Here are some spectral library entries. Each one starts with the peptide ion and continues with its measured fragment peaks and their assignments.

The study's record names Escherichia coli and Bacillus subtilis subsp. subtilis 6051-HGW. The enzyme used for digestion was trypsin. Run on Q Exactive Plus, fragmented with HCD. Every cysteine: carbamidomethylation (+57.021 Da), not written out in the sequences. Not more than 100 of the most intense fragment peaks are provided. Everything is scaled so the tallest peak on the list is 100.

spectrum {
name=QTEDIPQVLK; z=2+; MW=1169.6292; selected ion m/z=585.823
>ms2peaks
pic 84.045 / 5 "imm E-H2O"
pic 84.081 / 5 "imm K-NH3"
pic 86.097 / 100 "imm L/I"
pic 86.102 / 2
pic 96.775 / 3
pic 101.071 / 2 "a1+"
pic 102.055 / 4 "imm E"
pic 104.832 / 2
pic 110.072 / 1
pic 120.081 / 5
pic 129.102 / 8 "y1-H2O+"
pic 130.086 / 7 "y1-NH3+"
pic 140.071 / 5
pic 147.113 / 10 "y1+"
pic 157.133 / 1
pic 167.082 / 1
pic 171.149 / 13
pic 175.119 / 1
pic 184.108 / 2
pic 185.092 / 5
pic 199.144 / 8
pic 199.180 / 74
pic 199.200 / 1
pic 201.086 / 1
pic 201.123 / 3
pic 212.103 / 4 "b2-H2O+"
pic 213.087 / 4 "b2-NH3+"
pic 226.118 / 9
pic 227.067 / 1
pic 227.176 / 14
pic 229.118 / 1
pic 233.165 / 4
pic 245.076 / 4
pic 246.182 / 1
pic 260.197 / 6 "y2+"
pic 261.160 / 4
pic 284.125 / 2
pic 302.098 / 4
pic 317.219 / 5
pic 324.119 / 2
pic 325.187 / 5 "int(PQV)"
pic 339.202 / 1 "int(IPQ)"
pic 340.205 / 3
pic 341.145 / 1 "b3-H2O+"
pic 342.128 / 2 "b3-NH3+"
pic 359.264 / 5 "y3+"
pic 369.212 / 1
pic 397.211 / 1
pic 401.167 / 4
pic 411.150 / 1
pic 438.271 / 3 "int(IPQV)"
pic 439.145 / 2
pic 452.764 / 4
pic 456.172 / 4 "b4-H2O+"
pic 457.158 / 10 "b4-NH3+"
pic 543.234 / 1
pic 543.313 / 32
pic 567.807 / 1
pic 569.254 / 6 "b5-H2O+"
pic 576.308 / 1
pic 576.817 / 25 "precursor-H2O++"
pic 642.380 / 5
pic 661.339 / 1
pic 661.836 / 1
pic 662.337 / 3
pic 697.456 / 4 "y6+"
pic 712.857 / 4
pic 771.427 / 1
pic 778.378 / 4
pic 794.366 / 3 "b7-H2O+"
pic 797.372 / 1
pic 812.488 / 5 "y7+"
pic 828.447 / 8
pic 893.439 / 1 "b8-H2O+"
pic 909.510 / 2
pic 926.442 / 2
pic 941.522 / 5 "y8+"
pic 943.472 / 43
pic 1056.549 / 3
pic 1057.567 / 1
}
Estimated probability: 0.99